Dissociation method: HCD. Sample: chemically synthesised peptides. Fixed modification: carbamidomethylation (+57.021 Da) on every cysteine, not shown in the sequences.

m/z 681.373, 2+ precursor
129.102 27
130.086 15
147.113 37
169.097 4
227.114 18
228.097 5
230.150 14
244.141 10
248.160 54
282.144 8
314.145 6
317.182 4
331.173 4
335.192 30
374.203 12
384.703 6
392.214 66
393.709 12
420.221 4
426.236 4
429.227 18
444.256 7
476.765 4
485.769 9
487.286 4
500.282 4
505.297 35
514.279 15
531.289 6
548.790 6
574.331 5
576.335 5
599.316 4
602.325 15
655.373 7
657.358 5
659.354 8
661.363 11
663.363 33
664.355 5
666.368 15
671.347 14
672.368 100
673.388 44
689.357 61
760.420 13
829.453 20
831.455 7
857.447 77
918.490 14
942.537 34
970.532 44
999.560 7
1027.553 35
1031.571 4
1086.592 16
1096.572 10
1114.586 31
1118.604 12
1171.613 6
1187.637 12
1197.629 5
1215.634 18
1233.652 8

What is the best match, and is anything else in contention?
SRSLSASPALGSTK
Certainty: 0.99

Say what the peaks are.
147.113 is y_1; 248.160 is y_2; 335.192 is y_3; 392.214 is y_4; 505.297 is y_5; 576.335 is y_6; 673.388 is y_7; 760.420 is y_8; 831.455 is y_9; 918.490 is y_10; 1031.571 is y_11; 1118.604 is y_12; 244.141 is b_2; 331.173 is b_3; 444.256 is b_4; 531.289 is b_5; 602.325 is b_6; 689.357 is b_7; 393.709 is b_8++; 857.447 is b_9; 429.227 is b_9++; 970.532 is b_10; 485.769 is b_10++; 1027.553 is b_11; 514.279 is b_11++; 1114.586 is b_12; 1215.634 is b_13; 129.102 is y_1-H2O; 130.086 is y_1-NH3; 230.150 is y_2-H2O; 317.182 is y_3-H2O; 374.203 is y_4-H2O; 487.286 is y_5-H2O; 655.373 is y_7-H2O; 227.114 is b_2-NH3; 314.145 is b_3-NH3; 671.347 is b_7-H2O; 384.703 is b_8-H2O++; 420.221 is b_9-H2O++; 476.765 is b_10-H2O++; 1096.572 is b_12-H2O; 548.790 is b_12-H2O++; 1197.629 is b_13-H2O; 599.316 is b_13-H2O++; 574.331 is a_6; 661.363 is a_7; 829.453 is a_9; 942.537 is a_10; 999.560 is a_11; 1086.592 is a_12; 1187.637 is a_13; 672.368 is p-H2O++; 169.097 is internal PA; 426.236 is internal PALGS

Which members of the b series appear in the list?
b2, b3, b4, b5, b6, b7, b8, b9, b10, b11, b12 and b13.

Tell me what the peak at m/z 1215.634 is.
The signal at m/z 1215.634 corresponds to b_13, namely the first 13 residues (SRSLSASPALGST), charge 1+.